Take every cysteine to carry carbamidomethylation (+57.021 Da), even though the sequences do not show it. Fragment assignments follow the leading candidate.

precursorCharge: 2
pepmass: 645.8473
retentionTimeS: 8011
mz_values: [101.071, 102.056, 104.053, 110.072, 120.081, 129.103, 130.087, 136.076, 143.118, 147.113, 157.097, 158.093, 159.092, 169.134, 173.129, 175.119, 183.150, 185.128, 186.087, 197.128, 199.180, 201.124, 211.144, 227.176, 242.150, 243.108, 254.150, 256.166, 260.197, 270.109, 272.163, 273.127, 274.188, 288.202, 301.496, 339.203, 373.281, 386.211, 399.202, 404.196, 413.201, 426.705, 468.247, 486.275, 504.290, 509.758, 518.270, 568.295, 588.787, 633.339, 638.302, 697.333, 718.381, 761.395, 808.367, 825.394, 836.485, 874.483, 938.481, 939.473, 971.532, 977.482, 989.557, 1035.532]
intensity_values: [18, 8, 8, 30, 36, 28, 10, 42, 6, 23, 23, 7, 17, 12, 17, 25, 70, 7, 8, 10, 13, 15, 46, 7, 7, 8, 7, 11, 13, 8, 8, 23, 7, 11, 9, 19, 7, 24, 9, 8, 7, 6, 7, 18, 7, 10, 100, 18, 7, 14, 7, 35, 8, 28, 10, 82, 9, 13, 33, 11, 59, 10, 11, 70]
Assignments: y1 175.119, y2 274.188, y4 568.295, y5 697.333, y6 825.394, y6^2+ 413.201, y7 938.481, y8 1035.532, y8^2+ 518.270, b2 157.097, b3 256.166, y1-NH3 158.093, y3-NH3 404.196, y4-CH4SO 504.290, y5-CH4SO 633.339, y6-CH4SO 761.395, y6-NH3 808.367, y7-CH4SO 874.483, y8-CH4SO 971.532, y8-NH3^2+ 509.758, a2 129.103, int VP-CO 169.134, int PL-CO 183.150, int VP 197.128, int PL 211.144, int LQ 242.150, int GVP 254.150, int PLQ 339.203, int PLQE 468.247, Q immonium 101.071, E immonium 102.056, M immonium 104.053, F immonium 120.081
Possible identities:
* VGVPLQEFM[+15.9949]VR - 99%
Mods: oxidation on M9 | Molecular formula: C58H95N15O16S | Theoretical neutral mass: 1289.6802 Da | Precursor mass error: -0.1 ppm | Backbone bonds with an ion: 8 of 10

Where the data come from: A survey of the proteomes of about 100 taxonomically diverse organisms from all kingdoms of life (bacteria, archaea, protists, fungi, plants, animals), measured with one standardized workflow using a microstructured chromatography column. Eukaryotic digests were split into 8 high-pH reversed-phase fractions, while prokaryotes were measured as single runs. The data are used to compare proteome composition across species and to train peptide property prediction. Sample details: organism: Gallus gallus; fraction: high-pH fraction 7. The protein sample was treated with trypsin for digestion. Instrument = Q Exactive; fragmentation = HCD.